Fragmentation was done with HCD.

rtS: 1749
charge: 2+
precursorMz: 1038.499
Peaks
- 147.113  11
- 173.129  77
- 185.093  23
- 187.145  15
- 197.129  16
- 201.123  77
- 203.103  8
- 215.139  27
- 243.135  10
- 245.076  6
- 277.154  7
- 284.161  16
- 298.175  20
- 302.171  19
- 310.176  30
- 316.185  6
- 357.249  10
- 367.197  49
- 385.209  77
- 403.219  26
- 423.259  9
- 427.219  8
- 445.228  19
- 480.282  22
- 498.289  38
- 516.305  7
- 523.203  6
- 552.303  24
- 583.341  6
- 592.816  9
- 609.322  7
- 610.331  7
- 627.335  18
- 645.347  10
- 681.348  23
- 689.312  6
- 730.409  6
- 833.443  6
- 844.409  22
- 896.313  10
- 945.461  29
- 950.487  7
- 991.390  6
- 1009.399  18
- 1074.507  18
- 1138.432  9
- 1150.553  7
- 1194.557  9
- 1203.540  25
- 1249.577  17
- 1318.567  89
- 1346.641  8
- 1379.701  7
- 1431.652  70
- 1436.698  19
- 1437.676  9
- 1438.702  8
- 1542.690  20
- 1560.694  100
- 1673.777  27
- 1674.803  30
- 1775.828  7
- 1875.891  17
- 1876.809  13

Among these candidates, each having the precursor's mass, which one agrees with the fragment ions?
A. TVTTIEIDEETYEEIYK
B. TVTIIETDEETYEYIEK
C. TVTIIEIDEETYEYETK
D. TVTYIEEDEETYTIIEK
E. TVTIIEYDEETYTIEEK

A

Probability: 0.99
Ion assignments: y1 = 147.11 | y2 = 310.18 | y3 = 423.26 | y4 = 552.30 | y5 = 681.35 | y6 = 844.41 | y7 = 945.46 | y8 = 1074.51 | y9 = 1203.54 | y10 = 1318.57 | y11 = 1431.65 | y12 = 1560.69 | y13 = 1673.78 | y15 = 1875.89 | b2 = 201.12 | b3 = 302.17 | b4 = 403.22 | b5 = 516.31 | b6 = 645.35 | y12-18 = 1542.69 | b3-18 = 284.16 | b4-18 = 385.21 | b5-18 = 498.29 | b6-18 = 627.34 | a2 = 173.13 | int. TT-18 = 185.09 | int. TI-28 = 187.15 | int. TI-18 = 197.13 | int. TT = 203.10 | int. TI = 215.14 | int. IE = 243.14 | int. DE = 245.08 | int. IY = 277.15 | int. TTI-18 = 298.18 | int. TTI = 316.19 | int. TTIE = 445.23 | int. EETY = 523.20